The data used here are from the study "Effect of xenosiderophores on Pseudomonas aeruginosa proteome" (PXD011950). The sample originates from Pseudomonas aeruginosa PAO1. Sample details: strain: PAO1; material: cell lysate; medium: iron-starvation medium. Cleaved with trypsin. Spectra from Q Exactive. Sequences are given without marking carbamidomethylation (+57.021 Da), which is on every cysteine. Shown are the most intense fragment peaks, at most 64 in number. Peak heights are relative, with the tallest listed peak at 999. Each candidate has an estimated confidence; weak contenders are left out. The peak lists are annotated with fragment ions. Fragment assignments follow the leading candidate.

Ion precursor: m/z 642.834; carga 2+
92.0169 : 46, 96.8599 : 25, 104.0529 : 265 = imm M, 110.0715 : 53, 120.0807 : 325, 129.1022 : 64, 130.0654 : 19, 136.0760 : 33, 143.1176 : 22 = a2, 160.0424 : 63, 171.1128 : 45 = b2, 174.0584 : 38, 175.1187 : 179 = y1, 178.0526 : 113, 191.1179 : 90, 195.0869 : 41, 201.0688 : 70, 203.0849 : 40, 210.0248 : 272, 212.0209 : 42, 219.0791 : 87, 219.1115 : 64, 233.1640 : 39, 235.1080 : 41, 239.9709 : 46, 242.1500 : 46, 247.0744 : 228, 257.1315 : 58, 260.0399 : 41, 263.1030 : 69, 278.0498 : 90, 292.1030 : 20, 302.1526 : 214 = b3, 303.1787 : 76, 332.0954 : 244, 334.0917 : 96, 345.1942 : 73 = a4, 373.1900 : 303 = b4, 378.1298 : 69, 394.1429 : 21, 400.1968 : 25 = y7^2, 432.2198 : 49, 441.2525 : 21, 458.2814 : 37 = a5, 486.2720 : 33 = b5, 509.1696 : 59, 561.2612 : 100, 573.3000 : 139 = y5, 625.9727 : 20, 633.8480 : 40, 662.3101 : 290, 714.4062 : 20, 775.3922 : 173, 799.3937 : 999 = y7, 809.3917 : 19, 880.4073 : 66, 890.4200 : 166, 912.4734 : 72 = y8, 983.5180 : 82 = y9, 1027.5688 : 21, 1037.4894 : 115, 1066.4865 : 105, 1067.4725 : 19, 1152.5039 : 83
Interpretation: GLMAIPEPTAER - 0.99
Formula: C55H93N15O18S
Monoisotopic mass: 1283.6544 Da
Bond coverage: 6 of 11
From protein: Pyridoxal phosphate homeostasis protein (PA0394, P24562)
Taxon: Pseudomonas aeruginosa
Observed mass: 1283.653 Da
Residues whose order the peaks leave open: G1-L2, P6-E7, P8-E11